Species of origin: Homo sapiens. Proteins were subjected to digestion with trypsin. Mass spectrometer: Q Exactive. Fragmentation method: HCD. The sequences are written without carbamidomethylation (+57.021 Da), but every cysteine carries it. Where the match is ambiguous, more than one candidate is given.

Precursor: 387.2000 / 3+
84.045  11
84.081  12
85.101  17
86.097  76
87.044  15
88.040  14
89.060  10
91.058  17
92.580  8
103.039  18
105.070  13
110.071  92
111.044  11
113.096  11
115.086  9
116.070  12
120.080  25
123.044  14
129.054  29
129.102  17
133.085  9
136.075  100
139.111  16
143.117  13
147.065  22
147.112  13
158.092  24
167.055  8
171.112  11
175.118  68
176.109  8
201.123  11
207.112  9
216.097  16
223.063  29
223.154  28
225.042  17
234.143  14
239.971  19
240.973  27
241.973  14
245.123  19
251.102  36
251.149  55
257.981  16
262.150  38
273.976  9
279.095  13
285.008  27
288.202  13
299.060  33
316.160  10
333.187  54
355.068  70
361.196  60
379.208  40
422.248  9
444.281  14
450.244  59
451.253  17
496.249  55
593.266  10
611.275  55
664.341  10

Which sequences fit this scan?
HLQAVDYASR (99%)

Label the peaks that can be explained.
m/z 84.045: imm Q-NH3
m/z 86.097: imm L/I
m/z 88.040: imm D
m/z 110.071: imm H
m/z 136.075: imm Y
m/z 143.117: int(AV-CO)
m/z 158.092: y_1-NH3
m/z 171.112: int(AV)
m/z 175.118: y_1
m/z 223.154: a_2
m/z 245.123: y_2-NH3
m/z 251.102: int(DY-CO)
m/z 251.149: b_2
m/z 262.150: y_2
m/z 279.095: int(DY)
m/z 316.160: y_3-NH3
m/z 333.187: y_3
m/z 361.196: b_3-H2O
m/z 379.208: b_3
m/z 422.248: a_4
m/z 450.244: b_4
m/z 496.249: y_4
m/z 593.266: y_5-H2O
m/z 611.275: y_5
m/z 664.341: b_6

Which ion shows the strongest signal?
m/z 136.075 is identified as imm Y, representing the immonium ion of tyrosine.

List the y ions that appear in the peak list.
y1, y2, y3, y4 and y5.

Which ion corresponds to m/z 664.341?
The peak at m/z 664.341 is the ion b_6, which here means the first 6 residues (HLQAVD), charge 1+.

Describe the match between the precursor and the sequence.
Error in ppm: 0.0 (calculated m/z 387.2000).